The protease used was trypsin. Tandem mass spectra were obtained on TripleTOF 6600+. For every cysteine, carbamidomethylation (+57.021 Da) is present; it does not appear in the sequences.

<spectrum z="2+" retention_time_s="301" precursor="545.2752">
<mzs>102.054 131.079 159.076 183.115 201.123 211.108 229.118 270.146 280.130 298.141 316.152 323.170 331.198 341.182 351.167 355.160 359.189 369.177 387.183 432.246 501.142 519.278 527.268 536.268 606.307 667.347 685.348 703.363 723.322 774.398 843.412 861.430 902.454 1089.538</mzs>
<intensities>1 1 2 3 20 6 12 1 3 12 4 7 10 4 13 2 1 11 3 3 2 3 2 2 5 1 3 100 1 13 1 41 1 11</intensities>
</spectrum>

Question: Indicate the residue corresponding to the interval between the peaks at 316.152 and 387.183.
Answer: Gap 71.031: alanine (A), residue mass 71.037.

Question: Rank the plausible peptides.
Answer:
#1 EVSAPSSTPSK (0.99)

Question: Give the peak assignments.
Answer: 102.054 a1, 159.076 internal-SA, 201.123 a2, 211.108 b2-H2O, 229.118 b2, 298.141 b3-H2O, 316.152 b3, 331.198 y3, 359.189 a4, 369.177 b4-H2O, 387.183 b4, 432.246 y4, 519.278 y5, 536.268 prec-H2O++, 606.307 y6, 685.348 y7-H2O, 703.363 y7, 774.398 y8, 843.412 y9-H2O, 861.430 y9, 1089.538 prec

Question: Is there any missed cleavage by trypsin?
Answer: It has none.

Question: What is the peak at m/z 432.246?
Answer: Ion y4 is the peak at m/z 432.246: the last 4 residues (TPSK), charge 1+.

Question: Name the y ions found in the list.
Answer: y3, y4, y5, y6, y7, y8 and y9.